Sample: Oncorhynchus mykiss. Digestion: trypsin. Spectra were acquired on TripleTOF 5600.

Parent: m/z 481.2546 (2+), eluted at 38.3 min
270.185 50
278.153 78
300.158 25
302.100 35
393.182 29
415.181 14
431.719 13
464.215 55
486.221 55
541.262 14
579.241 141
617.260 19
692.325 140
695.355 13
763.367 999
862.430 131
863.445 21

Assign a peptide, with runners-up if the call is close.
VVALDADMK [high]

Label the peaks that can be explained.
278.153: y2
393.182: y3
464.215: y4
579.241: y5
692.325: y6
763.367: y7
862.430: y8
431.719: y8^2+
302.100: int. DAD
415.181: int. LDAD

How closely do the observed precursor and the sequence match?
The error is -0.4 ppm, given a calculated m/z of 481.2548.

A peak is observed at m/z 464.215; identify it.
The signal at m/z 464.215 is annotated y4: the last 4 residues (ADMK), charge 1+.

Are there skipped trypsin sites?
Zero.